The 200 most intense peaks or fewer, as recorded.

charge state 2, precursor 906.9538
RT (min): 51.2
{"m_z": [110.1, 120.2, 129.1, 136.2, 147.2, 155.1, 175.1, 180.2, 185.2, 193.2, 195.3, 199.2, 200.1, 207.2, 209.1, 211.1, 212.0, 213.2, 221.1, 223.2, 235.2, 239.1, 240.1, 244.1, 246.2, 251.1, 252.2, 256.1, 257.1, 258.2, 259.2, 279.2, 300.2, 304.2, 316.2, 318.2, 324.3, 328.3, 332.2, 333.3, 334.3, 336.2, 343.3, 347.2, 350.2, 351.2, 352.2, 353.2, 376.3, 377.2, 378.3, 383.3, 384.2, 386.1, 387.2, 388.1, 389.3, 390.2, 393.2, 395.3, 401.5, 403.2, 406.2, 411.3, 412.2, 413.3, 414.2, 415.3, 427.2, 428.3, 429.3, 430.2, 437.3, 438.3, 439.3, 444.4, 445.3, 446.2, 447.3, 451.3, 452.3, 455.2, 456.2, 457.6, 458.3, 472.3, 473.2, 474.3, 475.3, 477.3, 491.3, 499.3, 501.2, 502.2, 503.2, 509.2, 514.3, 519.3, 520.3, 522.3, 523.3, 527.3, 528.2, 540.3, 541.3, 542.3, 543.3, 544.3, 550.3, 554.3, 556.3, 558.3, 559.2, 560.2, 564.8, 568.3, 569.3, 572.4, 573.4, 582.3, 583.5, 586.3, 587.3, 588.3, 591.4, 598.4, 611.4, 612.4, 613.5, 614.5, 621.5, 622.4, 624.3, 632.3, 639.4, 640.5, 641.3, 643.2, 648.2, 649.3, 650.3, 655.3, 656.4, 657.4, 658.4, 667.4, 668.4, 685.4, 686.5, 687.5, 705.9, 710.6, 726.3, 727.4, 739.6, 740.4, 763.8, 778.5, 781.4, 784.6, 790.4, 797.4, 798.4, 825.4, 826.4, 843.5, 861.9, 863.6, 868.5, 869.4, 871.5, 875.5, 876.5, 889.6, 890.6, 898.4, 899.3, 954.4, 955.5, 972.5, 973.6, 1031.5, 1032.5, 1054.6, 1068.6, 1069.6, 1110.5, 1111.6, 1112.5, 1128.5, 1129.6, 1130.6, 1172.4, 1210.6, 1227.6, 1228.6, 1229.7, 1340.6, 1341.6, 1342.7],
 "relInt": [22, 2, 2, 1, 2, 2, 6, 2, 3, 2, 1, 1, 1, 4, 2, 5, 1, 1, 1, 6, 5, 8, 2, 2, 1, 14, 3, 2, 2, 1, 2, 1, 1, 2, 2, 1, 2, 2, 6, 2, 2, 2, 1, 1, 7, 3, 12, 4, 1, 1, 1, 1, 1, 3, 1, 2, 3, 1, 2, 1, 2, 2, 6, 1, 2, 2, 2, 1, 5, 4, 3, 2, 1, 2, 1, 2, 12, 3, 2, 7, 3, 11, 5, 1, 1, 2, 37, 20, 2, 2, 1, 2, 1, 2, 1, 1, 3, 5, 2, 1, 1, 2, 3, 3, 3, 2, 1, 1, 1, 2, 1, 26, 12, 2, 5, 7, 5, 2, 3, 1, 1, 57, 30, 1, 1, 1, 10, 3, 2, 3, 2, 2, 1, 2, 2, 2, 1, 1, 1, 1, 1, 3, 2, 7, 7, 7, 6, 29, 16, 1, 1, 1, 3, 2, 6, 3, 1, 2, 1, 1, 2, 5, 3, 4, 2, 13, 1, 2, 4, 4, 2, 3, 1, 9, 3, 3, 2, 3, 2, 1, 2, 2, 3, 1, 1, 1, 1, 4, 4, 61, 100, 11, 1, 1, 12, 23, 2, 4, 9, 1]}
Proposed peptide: SFTHLVPYAGEHAVER (99%)
Chemical formula: C82H121N23O24
Mass error: -1.3 ppm
Intensity explained: 42%
Backbone bonds with an ion: 12 of 15
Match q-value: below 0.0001
Fragment ions:
110.1,Imm-H
175.1,y_1
207.2,a_2
235.2,b_2
336.2,b_3
445.3,a_4
455.2,b_4-H2O
473.2,b_4
474.3,y_4
475.3,y_4 iso1
558.3,a_5
564.8,y_10 2+
568.3,b_5-H2O
586.3,b_5
587.3,b_5 iso1
611.4,y_5
612.4,y_5 iso1
657.4,a_6
667.4,b_6-H2O
685.4,b_6
686.5,b_6 iso1
740.4,y_6
797.4,y_7
868.5,y_8
1031.5,y_9
1111.6,y_10-NH3
1128.5,y_10
1227.6,y_11

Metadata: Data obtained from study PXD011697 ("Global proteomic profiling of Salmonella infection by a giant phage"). Experimental condition: organism: Salmonella enterica serovar Typhimurium; material: cells; medium: M9CA medium with glucose. Protease: trypsin. The mass spectrometer used for acquisition was Orbitrap Fusion Lumos. Fragment m/z values are accurate only to about 0.5.